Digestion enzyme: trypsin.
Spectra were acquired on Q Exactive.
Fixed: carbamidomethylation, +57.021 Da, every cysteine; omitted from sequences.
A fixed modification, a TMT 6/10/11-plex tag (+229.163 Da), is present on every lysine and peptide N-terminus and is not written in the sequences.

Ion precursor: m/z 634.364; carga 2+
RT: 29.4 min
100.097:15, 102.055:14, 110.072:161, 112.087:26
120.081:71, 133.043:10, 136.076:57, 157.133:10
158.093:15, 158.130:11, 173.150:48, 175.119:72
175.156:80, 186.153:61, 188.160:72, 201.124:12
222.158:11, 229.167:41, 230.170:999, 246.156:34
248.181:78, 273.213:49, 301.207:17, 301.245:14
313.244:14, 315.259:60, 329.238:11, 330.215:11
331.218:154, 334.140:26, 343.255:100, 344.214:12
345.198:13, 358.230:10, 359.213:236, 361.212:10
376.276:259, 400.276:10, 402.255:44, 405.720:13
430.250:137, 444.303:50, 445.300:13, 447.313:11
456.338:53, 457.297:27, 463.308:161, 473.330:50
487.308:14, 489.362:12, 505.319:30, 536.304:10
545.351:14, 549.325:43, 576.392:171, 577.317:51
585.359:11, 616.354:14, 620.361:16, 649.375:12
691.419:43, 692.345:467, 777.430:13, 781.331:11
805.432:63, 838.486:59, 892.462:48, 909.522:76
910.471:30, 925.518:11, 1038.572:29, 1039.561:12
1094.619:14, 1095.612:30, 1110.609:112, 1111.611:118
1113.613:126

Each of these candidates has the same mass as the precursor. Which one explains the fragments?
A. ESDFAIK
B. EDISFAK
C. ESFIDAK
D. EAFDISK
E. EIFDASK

D fits best.

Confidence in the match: 0.99
Matched peaks: cleaved tag = 230.170; b4 = 692.345; y1 = 376.276; b1 = 359.213; y3 = 576.392; y2 = 463.308; a1 = 331.218; b2 = 430.250; y6 = 909.522; F immonium = 120.081; b5 = 805.432; y5 = 838.486; b3 = 577.317; b6 = 892.462; a2 = 402.255; y4 = 691.419; a3 = 549.325; internal-AFD = 334.140; E immonium = 102.055; a5 = 777.430; y2-H2O = 445.300; internal-IS = 201.124